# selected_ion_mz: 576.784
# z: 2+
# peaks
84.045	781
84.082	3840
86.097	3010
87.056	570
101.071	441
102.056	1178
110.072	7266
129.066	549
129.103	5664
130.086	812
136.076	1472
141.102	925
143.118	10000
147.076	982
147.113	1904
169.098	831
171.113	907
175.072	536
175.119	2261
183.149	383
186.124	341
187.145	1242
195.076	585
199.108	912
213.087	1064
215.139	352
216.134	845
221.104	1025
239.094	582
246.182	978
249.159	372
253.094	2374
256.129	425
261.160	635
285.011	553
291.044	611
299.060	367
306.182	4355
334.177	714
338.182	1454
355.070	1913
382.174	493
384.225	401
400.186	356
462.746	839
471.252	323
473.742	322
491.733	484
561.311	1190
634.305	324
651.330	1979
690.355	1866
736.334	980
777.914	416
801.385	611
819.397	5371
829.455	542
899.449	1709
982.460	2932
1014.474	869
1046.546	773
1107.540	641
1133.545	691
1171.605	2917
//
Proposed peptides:
* [+57.0215]-LYEEGSNKR (80%)
Measured neutral mass: 1151.553 Da
Identified fragments:
m/z 143.118: a1
m/z 819.397: y7
m/z 306.182: a2
m/z 84.082: immonium K-17
m/z 86.097: immonium L/I
m/z 982.460: y8
m/z 175.119: y1
m/z 690.355: y6
m/z 136.076: immonium Y
m/z 561.311: y5
m/z 102.056: immonium E
m/z 171.113: b1
m/z 84.045: immonium E-18
m/z 334.177: b2
m/z 801.385: y7-18
m/z 87.056: immonium N
m/z 491.733: y8^2

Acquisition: The sample material stems from Mus musculus. Digest: trypsin. Spectra were acquired on timsTOF. Peaks come from MaxQuant's processed lists, in which most multiply charged fragments are given as 1+.